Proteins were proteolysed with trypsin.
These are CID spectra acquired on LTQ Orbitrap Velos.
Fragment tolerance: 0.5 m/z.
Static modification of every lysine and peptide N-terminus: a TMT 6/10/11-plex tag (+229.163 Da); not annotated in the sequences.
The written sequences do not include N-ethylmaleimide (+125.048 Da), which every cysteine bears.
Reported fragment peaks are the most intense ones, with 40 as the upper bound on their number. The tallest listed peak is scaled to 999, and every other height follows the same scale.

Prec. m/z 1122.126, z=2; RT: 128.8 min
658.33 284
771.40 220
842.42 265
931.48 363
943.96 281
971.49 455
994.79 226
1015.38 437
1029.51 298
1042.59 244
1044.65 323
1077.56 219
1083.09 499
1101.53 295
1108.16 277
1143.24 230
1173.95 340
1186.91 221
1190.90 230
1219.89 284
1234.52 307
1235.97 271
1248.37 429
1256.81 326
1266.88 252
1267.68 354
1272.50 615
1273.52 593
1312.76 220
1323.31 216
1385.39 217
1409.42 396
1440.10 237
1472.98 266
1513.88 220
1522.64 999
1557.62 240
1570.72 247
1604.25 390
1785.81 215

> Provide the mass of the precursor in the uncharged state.
It is 2242.237 Da, since (m/z − 1.00728) × 2 gives that value.

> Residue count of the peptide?
Number of residues: 16.

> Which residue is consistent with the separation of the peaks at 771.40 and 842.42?
Observed difference: 71.02. Matching residue: alanine (A). Residue mass: 71.04.

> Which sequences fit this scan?
EVAELAECIGSGLIQK
Reliability: 0.99
Not ruled out: nothing close

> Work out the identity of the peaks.
b_4+ = 658.33, b_5+ = 771.40, b_6+ = 842.42, y_7+ = 931.48, b_7+ = 971.49, y_8+ = 1044.65, y_9+ = 1272.50, y_9+ isotope = 1273.52, b_9+ = 1312.76, y_14+ = 1785.81

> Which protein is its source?
Long-chain-fatty-acid--CoA ligase 1 (Acsl1, P41216), residues 126 to 141.

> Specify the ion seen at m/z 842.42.
What appears at m/z 842.42 is b_6+, namely the first 6 residues (EVAELA), charge 1+.

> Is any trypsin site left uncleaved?
Zero.